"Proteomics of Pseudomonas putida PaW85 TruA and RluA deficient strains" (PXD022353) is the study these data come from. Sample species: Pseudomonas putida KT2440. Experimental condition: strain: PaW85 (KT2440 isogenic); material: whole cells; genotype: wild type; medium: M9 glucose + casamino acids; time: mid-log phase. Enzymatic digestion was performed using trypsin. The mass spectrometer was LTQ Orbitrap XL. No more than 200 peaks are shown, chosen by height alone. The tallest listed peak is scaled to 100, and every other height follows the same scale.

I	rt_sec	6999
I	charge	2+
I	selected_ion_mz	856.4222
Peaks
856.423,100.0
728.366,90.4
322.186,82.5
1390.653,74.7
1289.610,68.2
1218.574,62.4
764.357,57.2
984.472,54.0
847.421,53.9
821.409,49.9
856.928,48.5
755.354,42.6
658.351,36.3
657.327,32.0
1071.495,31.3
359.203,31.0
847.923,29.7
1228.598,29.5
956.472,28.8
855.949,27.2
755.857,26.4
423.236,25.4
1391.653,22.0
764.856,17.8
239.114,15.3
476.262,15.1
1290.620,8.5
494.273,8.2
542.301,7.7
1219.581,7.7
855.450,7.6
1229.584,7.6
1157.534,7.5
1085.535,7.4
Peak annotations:
y6	657.327
y7	728.366
y9	956.472
y10	1071.495
y11	1218.574
y12	1289.610
y13	1390.653
y14++	764.357
b3	322.186
b4	423.236
b5	494.273
b9	984.472
y14-H2O++	755.354
b5-H2O	476.262
parent-H2O++	847.421
parent++	856.423
internal-HT	239.114
y14-H2O++ isotope	755.857
y14++ isotope	764.856
parent-H2O++ isotope	847.923
parent++ isotope	856.928
y11 isotope	1219.581
y12 isotope	1290.620
y13 isotope	1391.653
Best candidate: ALHTAFDLDAPARQGE
Estimated probability: 0.99
Mods: none; Molecular formula: C74H114N22O25; Precursor mass error: -1.6 ppm; Cleavages seen: 8 of 15; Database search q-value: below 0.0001; Protein match: Aspartate kinase (PP_4473, Q88EI9); Taxon: Pseudomonas putida; Observed mass: 1710.830 Da